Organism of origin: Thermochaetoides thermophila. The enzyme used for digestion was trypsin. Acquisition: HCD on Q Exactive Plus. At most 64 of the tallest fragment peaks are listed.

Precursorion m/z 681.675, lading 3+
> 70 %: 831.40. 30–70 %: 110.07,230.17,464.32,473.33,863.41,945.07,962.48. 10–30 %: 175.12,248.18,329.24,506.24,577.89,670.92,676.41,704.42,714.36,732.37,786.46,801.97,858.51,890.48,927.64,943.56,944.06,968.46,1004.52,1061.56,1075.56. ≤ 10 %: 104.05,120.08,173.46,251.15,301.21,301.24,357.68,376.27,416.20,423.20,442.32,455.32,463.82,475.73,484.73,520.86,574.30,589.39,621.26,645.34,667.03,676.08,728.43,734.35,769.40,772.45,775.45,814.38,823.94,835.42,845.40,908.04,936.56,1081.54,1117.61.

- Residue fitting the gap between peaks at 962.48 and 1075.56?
  The match is leucine or isoleucine (L/I): gap 113.08, residue mass 113.08.

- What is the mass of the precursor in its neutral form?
  The calculation (m/z − 1.00728) × 3 returns 2042.003 Da.

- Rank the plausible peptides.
  (+229.16)-DGTAASMVLHPLDMAER (confidence 0.99)

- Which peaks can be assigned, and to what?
    175.12 y1
  506.24 y4
  621.26 y5
  734.35 y6
  831.40 y7
  416.20 y7++
  968.46 y8
  484.73 y8++
  1081.54 y9
  574.30 b4
  645.34 b5
  732.37 b6
  863.41 b7
  962.48 b8
  1075.56 b9
  769.40 b13++
  814.38 y7-NH3
  475.73 y8-H2O++
  714.36 b6-H2O
  845.40 b7-H2O
  835.42 a7
  251.15 LH internal
  104.05 imm. M
  110.07 imm. H
  230.17 cleaved tag

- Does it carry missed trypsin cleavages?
  No.

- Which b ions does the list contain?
  b4, b5, b6, b7, b8, b9 and b13.

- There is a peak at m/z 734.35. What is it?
  The ion y6 gives the peak at m/z 734.35; it corresponds to the last 6 residues (LDMAER), charge 1+.